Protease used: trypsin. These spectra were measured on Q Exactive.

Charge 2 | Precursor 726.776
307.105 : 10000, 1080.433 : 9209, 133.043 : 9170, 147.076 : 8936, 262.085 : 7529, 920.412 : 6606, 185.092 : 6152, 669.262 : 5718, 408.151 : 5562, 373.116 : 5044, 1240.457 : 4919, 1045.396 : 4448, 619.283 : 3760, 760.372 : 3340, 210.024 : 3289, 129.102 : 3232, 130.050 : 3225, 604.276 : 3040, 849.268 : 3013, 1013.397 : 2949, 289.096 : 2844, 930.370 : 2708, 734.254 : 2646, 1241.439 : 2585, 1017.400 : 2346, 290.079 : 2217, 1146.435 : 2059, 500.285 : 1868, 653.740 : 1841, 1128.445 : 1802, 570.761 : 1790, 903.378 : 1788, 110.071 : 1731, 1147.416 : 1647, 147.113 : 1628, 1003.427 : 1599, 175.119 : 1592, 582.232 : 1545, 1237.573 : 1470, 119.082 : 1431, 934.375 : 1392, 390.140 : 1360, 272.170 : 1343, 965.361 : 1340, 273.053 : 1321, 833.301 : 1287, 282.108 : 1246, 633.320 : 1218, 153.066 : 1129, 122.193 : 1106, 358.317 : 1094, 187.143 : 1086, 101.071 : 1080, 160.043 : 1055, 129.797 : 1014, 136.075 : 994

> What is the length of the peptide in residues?
11 residues in total.

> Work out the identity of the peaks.
y1 +Q = 147.076, y2 +C(cam) = 307.105, y3 +T = 408.151, y5 +PV = 604.276, y6 +R = 760.372, y7 +C(cam) = 920.412, y8 +C(cam) = 1080.433, y9 +C(cam) = 1240.457, y10++ +P = 669.262, b3 +DPC(cam) = 373.116, b6 +C(cam)C(cam)R = 849.268, b8 +PV = 1045.396, b9 +T = 1146.435, b10++ +C(cam) = 653.740, y1-NH3 = 130.050, y2-H2O = 289.096, y2-NH3 = 290.079, y3-H2O = 390.140, y7-NH3 = 903.378, b9-H2O = 1128.445, a2 = 185.092, a8 = 1017.400, int TC(cam) = 262.085, int PC(cam)C(cam)C(cam)R = 734.254, immonium Q = 101.071, immonium C(cam) = 133.043

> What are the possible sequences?
DPC(cam)C(cam)C(cam)RPVTC(cam)Q 99%

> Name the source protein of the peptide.
Keratin-associated protein 2-1 (KRTAP2-1, Q9BYU5, Homo sapiens), residues 27 to 37; it is shared, with other genes numbering 2.

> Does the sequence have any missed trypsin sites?
The peptide contains none.

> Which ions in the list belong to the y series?
y1, y2, y3, y5, y6, y7, y8, y9 and y10.

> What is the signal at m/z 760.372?
The peak at m/z 760.372 comes from y6, that is, the last 6 residues (RPVTCQ), charge 1+.